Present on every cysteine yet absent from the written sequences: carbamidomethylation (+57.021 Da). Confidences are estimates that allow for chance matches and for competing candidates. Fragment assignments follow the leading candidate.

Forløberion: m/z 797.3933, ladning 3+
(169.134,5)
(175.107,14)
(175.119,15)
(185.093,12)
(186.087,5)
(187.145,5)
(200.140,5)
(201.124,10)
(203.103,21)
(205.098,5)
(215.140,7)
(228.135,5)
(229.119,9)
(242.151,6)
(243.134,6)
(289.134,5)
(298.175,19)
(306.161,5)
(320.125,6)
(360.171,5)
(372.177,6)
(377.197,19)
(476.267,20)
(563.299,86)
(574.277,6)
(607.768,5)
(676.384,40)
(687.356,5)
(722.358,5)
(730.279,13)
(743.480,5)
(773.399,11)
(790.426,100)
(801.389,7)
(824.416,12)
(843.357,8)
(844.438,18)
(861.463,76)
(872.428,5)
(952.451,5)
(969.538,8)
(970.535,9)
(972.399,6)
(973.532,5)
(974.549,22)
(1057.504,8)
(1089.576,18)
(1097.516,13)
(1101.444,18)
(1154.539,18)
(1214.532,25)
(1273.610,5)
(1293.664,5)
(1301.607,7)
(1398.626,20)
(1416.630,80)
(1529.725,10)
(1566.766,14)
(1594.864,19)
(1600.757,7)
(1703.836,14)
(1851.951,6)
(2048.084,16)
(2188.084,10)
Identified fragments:
y7 790.43
y5 563.30
b13 1416.63
y8 861.46
y6 676.38
y9 974.55
b2 203.10
y4 476.27
b13-H2O 1398.63
y3 377.20
b3-H2O 298.18
y10 1089.58
y8-NH3 844.44
b11 1154.54
y1 175.12
y16 1703.84
y15 1566.77
a2 175.11
b10 1097.52
b2-H2O 185.09
b7 824.42
y7-NH3 773.40
b14 1529.73
internal-LS 201.12
y20 2188.08
internal-DL 229.12
b12 1301.61
b15 1600.76
internal-TL 215.14
b5 574.28
internal-LEE 372.18
internal-GFD 320.13
internal-LE 243.13
y12 1293.66
y3-NH3 360.17
a12 1273.61
internal-AN 186.09
b6 687.36
internal-NL 228.14
internal-TL-CO 187.15
y2 306.16
internal-NL-CO 200.14
internal-GF 205.10
y2-NH3 289.13
Top hit: TTLEEIHGSEGFDLANLSVAMR (99%)
Elemental formula: C102H164N28O36S; Calculated monoisotopic mass: 2389.1584 Da; Precursor mass error: -0.1 ppm; Explained intensity: 81%; Bonds covered: 16 of 21; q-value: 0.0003; From protein: NAD-specific glutamate dehydrogenase (gdhB2, A0ABY3Z564); Taxon: Streptomyces rimosus; Observed mass: 2389.158 Da; Stretches of unproven order: L3-E5, G8-E10

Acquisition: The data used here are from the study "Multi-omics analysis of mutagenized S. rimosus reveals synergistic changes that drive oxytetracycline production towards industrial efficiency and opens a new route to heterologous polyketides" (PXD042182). Species sampled: Streptomyces rimosus subsp. rimosus. The protease used was trypsin. Spectrometer: Q Exactive HF. Multiply charged fragments may be listed at their singly charged m/z, since the data were charge-deconvoluted.